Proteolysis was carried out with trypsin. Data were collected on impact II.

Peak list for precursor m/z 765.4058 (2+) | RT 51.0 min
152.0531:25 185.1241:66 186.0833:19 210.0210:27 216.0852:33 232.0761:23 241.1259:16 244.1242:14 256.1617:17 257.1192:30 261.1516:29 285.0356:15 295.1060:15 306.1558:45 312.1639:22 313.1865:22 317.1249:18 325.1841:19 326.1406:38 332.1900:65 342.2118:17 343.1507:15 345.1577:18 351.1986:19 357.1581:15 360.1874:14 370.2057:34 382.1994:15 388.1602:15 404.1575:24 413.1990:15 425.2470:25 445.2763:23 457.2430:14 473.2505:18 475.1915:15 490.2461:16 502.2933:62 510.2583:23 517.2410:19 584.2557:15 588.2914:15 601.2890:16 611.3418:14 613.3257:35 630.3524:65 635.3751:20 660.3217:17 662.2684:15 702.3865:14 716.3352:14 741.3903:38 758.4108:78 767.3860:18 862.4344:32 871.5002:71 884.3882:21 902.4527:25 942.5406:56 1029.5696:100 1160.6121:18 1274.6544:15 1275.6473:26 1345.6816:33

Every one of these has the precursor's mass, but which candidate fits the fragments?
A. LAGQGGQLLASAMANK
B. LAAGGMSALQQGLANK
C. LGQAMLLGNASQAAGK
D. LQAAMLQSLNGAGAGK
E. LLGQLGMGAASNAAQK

B fits best.

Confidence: near certain, 99%
Peaks accounted for: 256.1617: b3, 261.1516: y2, 313.1865: b4, 317.1249: int AGGM, 332.1900: y3, 342.2118: a5, 370.2057: b5, 445.2763: y4, 502.2933: y5, 588.2914: b7, 613.3257: y6-NH3, 630.3524: y6, 741.3903: y7-NH3, 758.4108: y7, 871.5002: y8, 942.5406: y9, 1029.5696: y10, 1160.6121: y11, 1274.6544: y13, 1345.6816: y14